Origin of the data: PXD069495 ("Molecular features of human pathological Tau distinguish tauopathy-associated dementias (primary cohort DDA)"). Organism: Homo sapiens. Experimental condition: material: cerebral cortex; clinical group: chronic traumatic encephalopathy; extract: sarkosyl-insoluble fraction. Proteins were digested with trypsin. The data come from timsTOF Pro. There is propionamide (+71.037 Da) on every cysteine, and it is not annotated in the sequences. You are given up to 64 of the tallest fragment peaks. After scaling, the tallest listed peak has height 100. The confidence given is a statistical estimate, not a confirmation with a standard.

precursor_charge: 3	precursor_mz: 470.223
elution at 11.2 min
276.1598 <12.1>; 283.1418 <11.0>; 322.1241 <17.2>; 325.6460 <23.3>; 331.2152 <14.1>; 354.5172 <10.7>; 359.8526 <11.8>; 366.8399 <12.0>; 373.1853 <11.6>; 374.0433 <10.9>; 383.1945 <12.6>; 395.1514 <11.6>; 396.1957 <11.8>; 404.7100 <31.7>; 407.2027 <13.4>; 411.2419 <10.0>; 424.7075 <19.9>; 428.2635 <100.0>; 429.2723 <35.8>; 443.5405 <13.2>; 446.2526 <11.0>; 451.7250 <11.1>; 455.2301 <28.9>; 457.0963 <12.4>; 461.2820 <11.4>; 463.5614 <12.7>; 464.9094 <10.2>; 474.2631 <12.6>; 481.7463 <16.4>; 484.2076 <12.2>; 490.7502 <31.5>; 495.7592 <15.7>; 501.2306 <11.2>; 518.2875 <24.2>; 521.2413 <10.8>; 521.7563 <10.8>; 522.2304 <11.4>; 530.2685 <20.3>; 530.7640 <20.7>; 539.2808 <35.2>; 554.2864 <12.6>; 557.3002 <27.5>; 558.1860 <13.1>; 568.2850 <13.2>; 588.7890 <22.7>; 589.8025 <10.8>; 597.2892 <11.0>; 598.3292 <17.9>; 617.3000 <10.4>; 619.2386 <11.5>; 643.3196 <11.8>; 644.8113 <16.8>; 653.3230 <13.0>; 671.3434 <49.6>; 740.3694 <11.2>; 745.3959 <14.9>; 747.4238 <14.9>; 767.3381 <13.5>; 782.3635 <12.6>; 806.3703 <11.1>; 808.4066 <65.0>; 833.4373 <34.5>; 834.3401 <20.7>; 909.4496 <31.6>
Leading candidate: ESDPATHNEPGVR [0.99]
Protein: Septin-11 (SEPTIN11, Q9NVA2); Precursor neutral mass: 1407.647 Da; Order taken from the database: E1-D3, G11-R13
What each peak is:
* 331.2152 = y3
* 428.2635 = y4
* 557.3002 = y5
* 671.3434 = y6
* 808.4066 = y7
* 404.7100 = y7^2
* 909.4496 = y8
* 455.2301 = y8^2
* 490.7502 = y9^2
* 539.2808 = y10^2
* 359.8526 = y10^3
* 411.2419 = y4-17
* 396.1957 = y7-17^2
* 481.7463 = y9-18^2
* 530.2685 = y10-18^2
* 530.7640 = y10-17^2
* 834.3401 = b8-18
* 383.1945 = int EPGV
* 407.2027 = int PATH